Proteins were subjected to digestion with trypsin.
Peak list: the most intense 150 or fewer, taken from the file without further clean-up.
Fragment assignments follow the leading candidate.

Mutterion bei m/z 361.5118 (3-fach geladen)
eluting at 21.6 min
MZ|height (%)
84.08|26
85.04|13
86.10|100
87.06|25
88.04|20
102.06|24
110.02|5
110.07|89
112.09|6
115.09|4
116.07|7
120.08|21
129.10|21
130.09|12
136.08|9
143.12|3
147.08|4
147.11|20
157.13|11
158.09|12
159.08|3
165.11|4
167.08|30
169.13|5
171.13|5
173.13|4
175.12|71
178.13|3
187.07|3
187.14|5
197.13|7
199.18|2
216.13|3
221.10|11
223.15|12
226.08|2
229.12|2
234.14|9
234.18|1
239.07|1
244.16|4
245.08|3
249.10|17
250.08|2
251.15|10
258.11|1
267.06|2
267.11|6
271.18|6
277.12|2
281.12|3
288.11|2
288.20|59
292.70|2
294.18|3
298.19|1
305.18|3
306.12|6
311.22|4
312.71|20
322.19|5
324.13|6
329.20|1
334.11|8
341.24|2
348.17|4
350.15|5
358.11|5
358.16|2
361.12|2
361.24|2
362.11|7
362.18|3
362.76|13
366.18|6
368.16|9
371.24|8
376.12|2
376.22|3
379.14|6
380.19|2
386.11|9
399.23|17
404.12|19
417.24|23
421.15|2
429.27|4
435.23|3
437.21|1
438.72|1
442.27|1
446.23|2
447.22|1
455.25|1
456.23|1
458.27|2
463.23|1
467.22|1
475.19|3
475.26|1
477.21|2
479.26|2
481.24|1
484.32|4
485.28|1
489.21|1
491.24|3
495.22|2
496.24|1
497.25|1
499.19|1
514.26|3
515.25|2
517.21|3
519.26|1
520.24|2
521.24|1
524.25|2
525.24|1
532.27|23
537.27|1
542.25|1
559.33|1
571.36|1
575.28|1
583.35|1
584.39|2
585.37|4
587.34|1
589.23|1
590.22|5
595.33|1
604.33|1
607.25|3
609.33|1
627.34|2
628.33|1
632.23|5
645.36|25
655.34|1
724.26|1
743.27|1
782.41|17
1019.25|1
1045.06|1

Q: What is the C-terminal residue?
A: R, that is, arginine.

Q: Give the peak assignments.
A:
mz,ion
175.12,y1
288.20,y2
417.24,y3
532.27,y4
645.36,y5
782.41,y6
456.23,y7++
158.09,y1-NH3
271.18,y2-NH3
399.23,y3-H2O
514.26,y4-H2O
627.34,y5-H2O
628.33,y5-NH3
421.15,b4-NH3
87.06,a1
159.08,internal-GE-CO
187.07,internal-GE
223.15,internal-HL-CO
229.12,internal-LD
245.08,internal-DE
249.10,internal-EH-H2O
251.15,internal-HL
267.11,internal-EH
306.12,internal-GEH-H2O
324.13,internal-GEH
358.16,internal-LDE
366.18,internal-HLD
380.19,internal-EHL
437.21,internal-GEHL
495.22,internal-EHLD
86.10,imm. L/I
88.04,imm. D
102.06,imm. E
110.07,imm. H
112.09,imm. R-NH3

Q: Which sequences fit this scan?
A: NGEHLDEIR 0.98